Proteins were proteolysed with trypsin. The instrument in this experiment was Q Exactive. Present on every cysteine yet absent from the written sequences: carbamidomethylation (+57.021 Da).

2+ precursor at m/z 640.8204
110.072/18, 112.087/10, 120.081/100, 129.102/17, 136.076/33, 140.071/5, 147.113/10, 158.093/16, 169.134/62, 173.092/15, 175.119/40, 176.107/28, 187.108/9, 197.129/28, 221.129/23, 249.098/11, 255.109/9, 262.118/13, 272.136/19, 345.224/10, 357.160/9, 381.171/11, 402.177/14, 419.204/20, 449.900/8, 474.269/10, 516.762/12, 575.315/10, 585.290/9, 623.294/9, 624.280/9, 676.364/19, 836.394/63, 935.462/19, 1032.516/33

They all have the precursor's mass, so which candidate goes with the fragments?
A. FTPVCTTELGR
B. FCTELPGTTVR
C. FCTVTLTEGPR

Best fit: A

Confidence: firm, 99%
Fragment ions:
112.09,immonium R-NH3
120.08,immonium F
158.09,y(1)-NH3+
169.13,int(PV-CO)
175.12,y(1)+
197.13,int(PV)
221.13,a(2)+
345.22,y(3)+
357.16,int(PVC)
474.27,y(4)+
516.76,y(9)++
575.32,y(5)+
676.36,y(6)+
836.39,y(7)+
935.46,y(8)+
1032.52,y(9)+